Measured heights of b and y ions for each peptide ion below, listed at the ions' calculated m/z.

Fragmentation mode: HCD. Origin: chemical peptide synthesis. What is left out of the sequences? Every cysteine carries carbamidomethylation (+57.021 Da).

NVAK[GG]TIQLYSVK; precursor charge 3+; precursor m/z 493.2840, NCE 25
(147.113;12) <y1> | (214.119;35) <b2> |
(246.181;2) <y2> | (285.156;4) <b3> |
(305.184;4) <y5++> | (333.213;12) <y3> |
(369.213;6) <y6++> | (496.277;24) <y4> |
(597.348;18) <y9++> | (609.361;38) <y5> |
(628.341;4) <b5> | (632.867;100) <y10++> |
(682.401;13) <y11++> | (737.419;51) <y6> |
(850.503;12) <y7> | (951.551;35) <y8>

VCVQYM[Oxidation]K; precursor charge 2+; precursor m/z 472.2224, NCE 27
(147.113;7) <y1> | (260.106;63) <b2> |
(294.148;10) <y2> | (359.175;6) <b3> |
(422.688;29) <y6++> | (457.212;23) <y3> |
(487.233;3) <b4> | (585.270;31) <y4> |
(650.297;2) <b5> | (684.339;100) <y5> |
(844.369;59) <y6>

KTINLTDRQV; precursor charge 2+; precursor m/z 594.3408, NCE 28
(118.086;31) <y1> | (230.150;24) <b2> |
(246.145;7) <y2> | (343.234;18) <b3> |
(402.246;40) <y3> | (457.277;4) <b4> |
(471.772;13) <b8++> | (517.273;44) <y4> |
(535.801;31) <b9++> | (570.361;25) <b5> |
(618.321;100) <y5> | (671.409;11) <b6> |
(731.405;40) <y6> | (786.436;20) <b7> |
(845.448;80) <y7> | (958.532;73) <y8> |
(1059.579;76) <y9>

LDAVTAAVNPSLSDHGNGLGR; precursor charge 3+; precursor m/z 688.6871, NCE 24
(175.119;3) <y1> | (229.118;16) <b2> |
(300.155;33) <b3> | (399.224;9) <b4> |
(500.271;4) <b5> | (571.309;7) <b6> |
(573.310;3) <y6> | (605.302;14) <y12++> |
(662.324;20) <y13++> | (711.858;27) <y14++> |
(747.376;42) <y15++> | (782.895;46) <y16++> |
(825.396;3) <y8> | (833.419;100) <y17++> |
(882.953;16) <y18++> | (912.428;4) <y9> |
(918.472;17) <y19++> | (975.985;3) <y20++> |
(1209.597;8) <y12> | (1323.640;5) <y13>

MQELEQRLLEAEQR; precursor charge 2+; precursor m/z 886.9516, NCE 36
(175.119;52) <y1> | (260.106;52) <b2> |
(303.178;100) <y2> | (389.149;48) <b3> |
(432.220;4) <y3> | (502.233;7) <b4> |
(503.257;48) <y4> | (571.817;56) <y9++> |
(631.276;4) <b5> | (632.300;19) <y5> |
(692.881;33) <y11++> | (745.384;22) <y6> |
(757.402;7) <y12++> | (858.468;30) <y7> |
(915.435;11) <b7> | (1028.519;4) <b8> |
(1141.603;11) <b9> | (1142.628;4) <y9> |
(1270.646;30) <b10> | (1341.683;7) <b11> |
(1470.726;26) <b12> | (1598.784;4) <b13>

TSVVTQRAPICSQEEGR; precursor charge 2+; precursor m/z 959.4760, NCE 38
(175.119;54) <y1> | (189.087;42) <b2> |
(232.140;94) <y2> | (288.155;40) <b3> |
(361.183;46) <y3> | (387.224;11) <b4> |
(618.284;7) <y5> | (705.316;20) <y6> |
(715.844;7) <y12++> | (772.431;46) <b7> |
(843.468;20) <b8> | (865.347;33) <y7> |
(1053.605;18) <b10> | (1075.484;100) <y9> |
(1146.521;64) <y10> | (1686.812;7) <b15>

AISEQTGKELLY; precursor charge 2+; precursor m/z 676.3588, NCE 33
(182.081;85) <y1> | (185.128;66) <b2> |
(272.160;19) <b3> | (295.165;47) <y2> |
(401.203;6) <b4> | (408.217;3) <b8++> |
(472.738;15) <b9++> | (537.292;3) <y4> |
(630.309;10) <b6> | (665.387;7) <y5> |
(687.331;6) <b7> | (722.408;20) <y6> |
(815.426;13) <b8> | (823.456;21) <y7> |
(944.468;100) <b9> | (951.515;11) <y8> |
(1057.552;63) <b10> | (1080.557;4) <y9> |
(1167.589;18) <y10> | (1170.636;7) <b11>

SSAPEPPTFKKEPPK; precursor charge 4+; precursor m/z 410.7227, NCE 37
(147.113;12) <y1> | (171.113;15) <y3++> |
(175.071;9) <b2> | (244.166;47) <y2> |
(246.108;9) <b3> | (341.218;100) <y3> |
(343.161;16) <b4> | (363.729;3) <y6++> |
(390.229;2) <y10+++> | (437.263;5) <y7++> |
(470.261;6) <y4> | (472.204;5) <b5> |
(487.787;6) <y8++> | (536.313;18) <y9++> |
(584.840;14) <y10++> | (598.356;11) <y5> |
(726.451;11) <y6> | (873.519;8) <y7> |
(974.567;6) <y8> | (1071.620;4) <y9>

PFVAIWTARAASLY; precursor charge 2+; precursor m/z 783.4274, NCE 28
(182.081;32) <y1> | (245.128;92) <b2> |
(295.165;17) <y2> | (344.197;76) <b3> |
(382.197;12) <y3> | (415.234;100) <b4> |
(521.795;3) <b9++> | (524.271;2) <y5> |
(528.318;44) <b5> | (557.314;5) <b10++> |
(576.314;2) <y10++> | (592.832;11) <b11++> |
(636.348;13) <b12++> | (680.373;13) <y6> |
(714.397;11) <b6> | (751.410;17) <y7> |
(815.445;4) <b7> | (852.457;25) <y8> |
(1038.537;46) <y9> | (1042.583;4) <b9> |
(1151.621;12) <y10> | (1184.657;6) <b11> |
(1222.658;13) <y11> | (1271.690;3) <b12> |
(1321.726;5) <y12>

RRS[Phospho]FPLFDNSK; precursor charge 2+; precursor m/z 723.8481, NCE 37
(147.113;72) <y1> | (234.145;100) <y2> |
(313.210;61) <b2> | (348.188;72) <y3> |
(419.210;26) <b6++> | (463.215;45) <y4> |
(492.744;23) <b7++> | (550.258;34) <b8++> |
(607.279;18) <b9++> | (610.283;36) <y5> |
(627.276;29) <b4> | (820.420;43) <y7> |
(967.488;20) <y8> | (984.482;41) <b7> |
(1099.508;23) <b8>

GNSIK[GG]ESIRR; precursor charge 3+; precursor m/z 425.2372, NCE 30
(172.072;14) <b2> | (175.119;7) <y1> |
(259.104;4) <b3> | (266.172;7) <y4++> |
(330.693;10) <y5++> | (451.762;48) <y6++> |
(508.304;34) <y7++> | (531.336;1) <y4> |
(551.820;100) <y8++> | (608.841;2) <y9++> |
(614.326;7) <b5> | (660.379;1) <y5>

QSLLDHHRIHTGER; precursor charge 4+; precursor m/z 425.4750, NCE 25
(175.119;9) <y1> | (181.095;3) <y3++> |
(231.619;6) <y4++> | (300.148;3) <y5++> |
(335.849;9) <y8+++> | (361.183;9) <y3> |
(381.536;100) <y9+++> | (419.878;50) <y10+++> |
(434.741;9) <y7++> | (457.573;75) <y11+++> |
(462.231;12) <y4> | (494.260;3) <b8++> |
(495.267;47) <y12+++> | (503.270;50) <y8++> |
(524.278;31) <y13+++> | (571.800;12) <y9++> |
(629.313;12) <y10++> | (685.855;6) <y11++>

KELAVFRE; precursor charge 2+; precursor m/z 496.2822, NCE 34
(148.060;4) <y1> | (258.145;9) <b2> |
(304.162;3) <y2> | (371.229;7) <b3> |
(422.756;2) <b7++> | (442.266;3) <b4> |
(451.230;14) <y3> | (541.334;2) <b5> |
(550.298;21) <y4> | (621.336;50) <y5> |
(734.420;100) <y6> | (863.462;71) <y7>

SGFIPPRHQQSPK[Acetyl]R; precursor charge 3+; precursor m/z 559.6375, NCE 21
(292.129;19) <b3> | (405.213;7) <b4> |
(588.323;3) <y9++> | (636.850;100) <y10++> |
(693.392;11) <y11++> | (766.926;2) <y12++> |
(892.479;1) <b8>